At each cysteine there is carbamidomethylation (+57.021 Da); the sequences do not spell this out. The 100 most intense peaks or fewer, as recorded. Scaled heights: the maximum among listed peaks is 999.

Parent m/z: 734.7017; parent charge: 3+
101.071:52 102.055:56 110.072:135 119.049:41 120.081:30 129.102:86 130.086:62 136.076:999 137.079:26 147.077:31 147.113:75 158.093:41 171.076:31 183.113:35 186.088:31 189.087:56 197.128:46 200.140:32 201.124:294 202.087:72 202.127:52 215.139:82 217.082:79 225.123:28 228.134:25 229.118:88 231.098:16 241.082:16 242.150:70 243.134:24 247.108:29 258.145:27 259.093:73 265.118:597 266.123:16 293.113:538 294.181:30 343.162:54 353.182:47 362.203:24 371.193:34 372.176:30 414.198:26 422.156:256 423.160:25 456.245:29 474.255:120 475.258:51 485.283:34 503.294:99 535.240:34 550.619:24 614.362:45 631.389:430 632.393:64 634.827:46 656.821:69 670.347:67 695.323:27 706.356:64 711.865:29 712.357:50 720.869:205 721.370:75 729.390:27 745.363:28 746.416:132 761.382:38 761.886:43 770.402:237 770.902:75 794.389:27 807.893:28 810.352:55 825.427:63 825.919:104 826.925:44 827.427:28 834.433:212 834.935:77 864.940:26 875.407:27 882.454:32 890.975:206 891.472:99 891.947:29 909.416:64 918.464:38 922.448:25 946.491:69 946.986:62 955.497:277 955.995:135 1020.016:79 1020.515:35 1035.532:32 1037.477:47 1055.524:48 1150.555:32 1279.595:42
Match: YEELQVTAGRHGDDLRNTK [secure]
Molecular formula: C92H148N30O33 | Monoisotopic mass: 2201.0825 Da | Mass error: +0.3 ppm | Share of listed intensity explained: 81% | Bonds covered: 14 of 18 | Neutral mass: 2201.083 Da
Marked peaks: 147.11: y1 | 362.20: y3 | 631.39: y5 | 746.42: y6 | 918.46: y8 | 1055.52: y9 | 634.83: y11 2+ | 670.35: y12 2+ | 720.87: y13 2+ | 770.40: y14 2+ | 834.43: y15 2+ | 890.98: y16 2+ | 955.50: y17 2+ | 1020.02: y18 2+ | 293.11: b2 | 422.16: b3 | 535.24: b4 | 129.10: y1-H2O | 130.09: y1-NH3 | 614.36: y5-NH3 | 729.39: y6-NH3 | 711.87: y13-H2O 2+ | 712.36: y13-NH3 2+ | 761.89: y14-NH3 2+ | 825.43: y15-H2O 2+ | 825.92: y15-NH3 2+ | 882.45: y16-NH3 2+ | 946.49: y17-H2O 2+ | 265.12: a2 | 183.11: int(VT-H2O) | 200.14: int(QV-CO) | 201.12: int(VT) | 215.14: int(EL-CO) | 225.12: int(EL-H2O) | 228.13: int(QV) | 229.12: int(DL) | 231.10: int(EE-CO) | 241.08: int(EE-H2O) | 242.15: int(LQ) | 243.13: int(EL) | 259.09: int(EE) | 353.18: int(ELQ-H2O) | 371.19: int(ELQ) | 372.18: int(EEL) | 485.28: int(LRNT) | 101.07: imm(Q) | 102.06: imm(E) | 110.07: imm(H) | 136.08: imm(Y) | 137.08: imm(Y) 13C | 202.13: int(VT) 13C | 266.12: a2 13C | 423.16: b3 13C | 632.39: y5 13C | 721.37: y13 2+ 13C | 770.90: y14 2+ 13C | 834.94: y15 2+ 13C | 891.47: y16 2+ 13C | 946.99: y17-H2O 2+ 13C | 956.00: y17 2+ 13C | 1020.52: y18 2+ 13C

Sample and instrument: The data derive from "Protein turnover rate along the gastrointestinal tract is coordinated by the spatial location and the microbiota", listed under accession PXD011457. The sample derives from Mus musculus. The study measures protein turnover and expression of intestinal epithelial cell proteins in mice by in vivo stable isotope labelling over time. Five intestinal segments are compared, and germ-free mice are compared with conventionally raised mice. Sample details: treatment: germ-free. Cleaved with trypsin. Fragmentation = HCD.